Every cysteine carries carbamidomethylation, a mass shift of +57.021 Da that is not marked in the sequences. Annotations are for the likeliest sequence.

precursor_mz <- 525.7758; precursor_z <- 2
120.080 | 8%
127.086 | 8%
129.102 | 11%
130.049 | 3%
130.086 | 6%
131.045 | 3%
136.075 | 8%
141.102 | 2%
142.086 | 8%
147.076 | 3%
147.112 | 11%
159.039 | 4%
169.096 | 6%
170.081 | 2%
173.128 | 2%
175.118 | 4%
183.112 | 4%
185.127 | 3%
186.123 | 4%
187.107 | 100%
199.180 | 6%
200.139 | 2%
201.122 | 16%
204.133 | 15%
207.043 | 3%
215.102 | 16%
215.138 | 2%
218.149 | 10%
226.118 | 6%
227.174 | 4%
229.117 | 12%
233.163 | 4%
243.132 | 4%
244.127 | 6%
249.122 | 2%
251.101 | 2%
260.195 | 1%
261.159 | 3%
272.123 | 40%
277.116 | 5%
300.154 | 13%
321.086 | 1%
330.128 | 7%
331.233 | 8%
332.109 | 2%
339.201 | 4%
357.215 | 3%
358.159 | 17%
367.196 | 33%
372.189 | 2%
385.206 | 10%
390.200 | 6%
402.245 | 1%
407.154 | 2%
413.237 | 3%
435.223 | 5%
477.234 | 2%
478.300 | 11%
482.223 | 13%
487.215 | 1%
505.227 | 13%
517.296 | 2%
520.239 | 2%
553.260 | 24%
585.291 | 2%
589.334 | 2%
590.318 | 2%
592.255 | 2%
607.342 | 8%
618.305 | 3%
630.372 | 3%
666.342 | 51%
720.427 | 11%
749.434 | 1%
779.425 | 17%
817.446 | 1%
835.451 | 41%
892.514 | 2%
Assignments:
y1 +K	147.112
y2 +G	204.133
y3 +Y	367.196
y4 +D	482.223
y5 +A	553.260
y6 +L	666.342
y7 +I	779.425
y8 +L	892.514
b1 +[+43.0058]-D	159.039
b2 +L	272.123
b3 +I	385.206
y1-H2O	129.102
y1-NH3	130.086
y2-H2O	186.123
y2-NH3	187.107
a1	131.045
a2	244.127
a3	357.215
internal LA	185.127
internal LI-CO	199.180
internal LI	227.174
internal LAD	300.154
internal ADYG	407.154
internal ILAD	413.237
immonium Y	136.075
Rank 1: [+43.0058]-DLILADYGK - very high, 99%
PTMs: carbamylation on the N-terminus | Error: -2.2 ppm | Intensity explained: 57% | Backbone bonds with an ion: 8 of 8 | Species: Homo sapiens | Observed mass: 1049.537 Da | Order taken from the database: none

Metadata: The biological material was derived from Homo sapiens. Sample conditions: run type: fraction series; strain: HEK293; material: cells; dose: 1 mg peptide; fraction: 01. Digestion: trypsin. The peptide ions were fragmented by HCD.